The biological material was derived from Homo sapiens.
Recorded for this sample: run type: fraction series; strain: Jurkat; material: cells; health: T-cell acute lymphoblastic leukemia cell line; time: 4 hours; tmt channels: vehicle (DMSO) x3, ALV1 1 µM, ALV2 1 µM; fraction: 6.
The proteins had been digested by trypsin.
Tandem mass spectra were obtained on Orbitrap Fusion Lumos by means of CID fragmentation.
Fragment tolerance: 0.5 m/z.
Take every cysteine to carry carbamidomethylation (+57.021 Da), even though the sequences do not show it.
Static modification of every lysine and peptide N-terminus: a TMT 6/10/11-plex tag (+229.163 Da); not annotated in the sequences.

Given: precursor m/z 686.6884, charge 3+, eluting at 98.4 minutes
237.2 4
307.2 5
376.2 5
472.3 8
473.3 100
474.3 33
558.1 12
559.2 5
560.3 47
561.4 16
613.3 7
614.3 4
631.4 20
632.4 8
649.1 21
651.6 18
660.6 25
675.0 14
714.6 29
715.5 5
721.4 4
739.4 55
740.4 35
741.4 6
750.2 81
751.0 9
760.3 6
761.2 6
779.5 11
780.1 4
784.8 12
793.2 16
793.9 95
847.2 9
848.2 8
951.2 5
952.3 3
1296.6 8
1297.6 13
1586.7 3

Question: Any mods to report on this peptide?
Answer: No modifications to list.

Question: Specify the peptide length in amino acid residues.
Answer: Its length is 15 residues.

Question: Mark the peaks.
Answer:
376.2  y1
473.3  y2
237.2  y2^2
560.3  y3
631.4  y4
660.6  y10^2
1586.7  y13
793.9  y13^2
472.3  b2
739.4  b5
1296.6  b10
649.1  b10^2
714.6  b11^2
750.2  b12^2
613.3  y4-H2O
721.4  b5-H2O
651.6  y10-H2O^2 or y10-NH3^2
474.3  y2 isotope
561.4  y3 isotope
614.3  y4-H2O isotope
632.4  y4 isotope

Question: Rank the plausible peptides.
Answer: ELGPLPDDDDMASPK (confident, 99%)

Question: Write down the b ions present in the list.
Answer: b2, b5, b10, b11 and b12.

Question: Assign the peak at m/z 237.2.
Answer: What appears at m/z 237.2 is y2^2, namely the last 2 residues (PK), charge 2+.